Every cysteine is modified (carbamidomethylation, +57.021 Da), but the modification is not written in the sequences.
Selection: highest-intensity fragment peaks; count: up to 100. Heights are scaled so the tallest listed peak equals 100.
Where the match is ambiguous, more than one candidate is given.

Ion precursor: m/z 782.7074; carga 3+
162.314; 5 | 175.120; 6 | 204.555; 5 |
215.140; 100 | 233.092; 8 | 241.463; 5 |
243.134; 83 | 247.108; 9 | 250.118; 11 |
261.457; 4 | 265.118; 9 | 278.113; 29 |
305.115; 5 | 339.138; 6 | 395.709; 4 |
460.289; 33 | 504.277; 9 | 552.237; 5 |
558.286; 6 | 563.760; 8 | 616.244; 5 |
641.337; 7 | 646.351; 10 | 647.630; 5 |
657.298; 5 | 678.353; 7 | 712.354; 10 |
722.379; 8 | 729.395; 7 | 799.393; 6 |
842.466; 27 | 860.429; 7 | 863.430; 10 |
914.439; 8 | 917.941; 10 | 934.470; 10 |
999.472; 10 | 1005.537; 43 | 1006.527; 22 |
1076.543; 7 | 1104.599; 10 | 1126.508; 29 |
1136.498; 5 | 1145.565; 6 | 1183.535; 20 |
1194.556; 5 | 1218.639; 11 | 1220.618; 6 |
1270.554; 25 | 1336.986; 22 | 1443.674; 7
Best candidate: TLGPHTAANAAASGPDDSAHTLDR
How sure: 99%
PTMs: none
Formula: C96H152N32O37
Theoretical neutral mass: 2345.0996 Da
Precursor mass error: +0.3 ppm
Cleavages seen: 12 of 23
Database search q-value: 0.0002
Organism: Verticillium dahliae
What each peak is: y1+ = 175.120, y4+ = 504.277, y5+ = 641.337, y7+ = 799.393, y8+ = 914.439, y10+ = 1126.508, y10++ = 563.760, y11+ = 1183.535, y12+ = 1270.554, b2+ = 215.140, b7+ = 678.353, b9+ = 863.430, b10+ = 934.470, b12+ = 1076.543, b14+ = 1220.618, b13-H2O+ = 1145.565

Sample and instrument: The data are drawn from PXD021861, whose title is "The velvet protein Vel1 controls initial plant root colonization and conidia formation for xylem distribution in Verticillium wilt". Organism: Verticillium dahliae JR2. Protease used: trypsin. The spectra were recorded on Q Exactive HF. The peak lists were processed by MaxQuant, which moves fragments of known charge to their 1+ m/z.